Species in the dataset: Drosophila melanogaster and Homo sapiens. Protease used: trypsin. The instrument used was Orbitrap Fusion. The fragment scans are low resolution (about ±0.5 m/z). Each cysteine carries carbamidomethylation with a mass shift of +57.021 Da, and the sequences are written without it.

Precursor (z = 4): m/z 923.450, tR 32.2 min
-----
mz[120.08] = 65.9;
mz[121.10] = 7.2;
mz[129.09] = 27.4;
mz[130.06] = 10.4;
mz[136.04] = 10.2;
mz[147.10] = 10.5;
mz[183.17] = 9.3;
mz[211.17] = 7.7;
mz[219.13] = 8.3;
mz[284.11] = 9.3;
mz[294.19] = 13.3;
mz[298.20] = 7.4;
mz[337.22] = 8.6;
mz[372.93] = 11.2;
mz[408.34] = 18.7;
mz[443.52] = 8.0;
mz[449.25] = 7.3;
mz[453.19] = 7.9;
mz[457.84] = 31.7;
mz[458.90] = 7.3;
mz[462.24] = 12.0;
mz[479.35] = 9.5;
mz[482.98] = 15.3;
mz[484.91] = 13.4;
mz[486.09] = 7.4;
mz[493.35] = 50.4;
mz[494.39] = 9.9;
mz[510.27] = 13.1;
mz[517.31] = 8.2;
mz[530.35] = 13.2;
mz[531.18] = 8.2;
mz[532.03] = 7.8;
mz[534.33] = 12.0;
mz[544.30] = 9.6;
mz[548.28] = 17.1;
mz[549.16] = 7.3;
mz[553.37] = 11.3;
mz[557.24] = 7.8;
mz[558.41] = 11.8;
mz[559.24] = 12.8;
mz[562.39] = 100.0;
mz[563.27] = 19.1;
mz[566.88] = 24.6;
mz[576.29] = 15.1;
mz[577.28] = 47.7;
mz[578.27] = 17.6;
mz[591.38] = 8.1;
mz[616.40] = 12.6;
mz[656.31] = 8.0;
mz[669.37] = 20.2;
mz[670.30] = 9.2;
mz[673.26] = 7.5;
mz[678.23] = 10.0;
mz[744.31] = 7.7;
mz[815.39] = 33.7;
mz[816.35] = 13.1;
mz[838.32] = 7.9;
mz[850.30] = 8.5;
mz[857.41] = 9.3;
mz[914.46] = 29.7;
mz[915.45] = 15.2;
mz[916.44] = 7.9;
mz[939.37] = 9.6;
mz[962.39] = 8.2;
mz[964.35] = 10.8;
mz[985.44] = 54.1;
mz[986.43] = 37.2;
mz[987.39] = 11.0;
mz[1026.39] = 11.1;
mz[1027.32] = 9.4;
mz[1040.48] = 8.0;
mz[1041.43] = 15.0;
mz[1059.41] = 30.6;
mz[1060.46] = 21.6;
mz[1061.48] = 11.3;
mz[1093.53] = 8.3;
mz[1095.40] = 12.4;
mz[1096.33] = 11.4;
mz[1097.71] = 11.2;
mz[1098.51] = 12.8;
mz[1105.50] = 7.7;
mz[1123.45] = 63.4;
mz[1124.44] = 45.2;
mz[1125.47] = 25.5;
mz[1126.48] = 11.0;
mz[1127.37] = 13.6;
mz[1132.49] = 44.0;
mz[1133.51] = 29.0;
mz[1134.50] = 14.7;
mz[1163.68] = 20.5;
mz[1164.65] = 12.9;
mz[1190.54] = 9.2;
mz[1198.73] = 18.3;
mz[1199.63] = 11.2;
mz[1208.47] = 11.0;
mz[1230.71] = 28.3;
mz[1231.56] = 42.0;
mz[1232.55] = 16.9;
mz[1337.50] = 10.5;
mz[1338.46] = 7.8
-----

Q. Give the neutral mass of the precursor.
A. The value is 3689.771 Da, the product of (m/z − 1.00728) and 4.

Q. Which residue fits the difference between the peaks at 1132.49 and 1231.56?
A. The spacing of 99.07 matches valine (V), whose residue mass is 99.07.

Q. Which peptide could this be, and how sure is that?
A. KIGYNPAAVAFVPISGWHGDNMLEPSTNM(+15.99)PWFK
P(correct): 0.99
Other contenders: none

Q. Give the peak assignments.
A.
  562.39 y9++
  120.08 F immonium
  1123.45 y9
  985.44 b10
  493.35 b10++
  577.28 y4
  1124.44 y9 M+1
  1132.49 b11
  1231.56 b12
  986.43 b10 M+1
  815.39 b8
  457.84 b9++
  914.46 b9
  1133.51 b11 M+1
  1230.71 y21++
  566.88 b11++
  1163.68 b22++
  408.34 b8++
  578.27 y4 M+1
  548.28 a5
  1232.55 b12 M+1
  915.45 b9 M+1
  576.29 b5
  1041.43 b20++
  294.19 y2
  816.35 b8 M+1
  1098.51 b21++
  559.24 b5-NH3 or y4-H2O
  616.40 b12++
  462.24 b4
  372.93 b7++
  1026.39 y8
  147.10 y1
  136.04 Y immonium
  939.37 y7
  337.22 b6++
  838.32 y6
  1105.50 y9-H2O
  744.31 b7
  673.26 b6

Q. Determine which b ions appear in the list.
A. b4, b5, b6, b7, b8, b9, b10, b11, b12, b20, b21 and b22.

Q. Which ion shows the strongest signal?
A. Ion y9++ is the peak at m/z 562.39: the last 9 residues (PSTNMPWFK), charge 2+.

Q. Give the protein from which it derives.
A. Elongation factor 1-alpha 1 (eEF1alpha1, P08736, Drosophila melanogaster), residues 180 to 212.

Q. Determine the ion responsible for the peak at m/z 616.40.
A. Assignment for m/z 616.40: b12++, i.e. the first 12 residues (KIGYNPAAVAFV), charge 2+.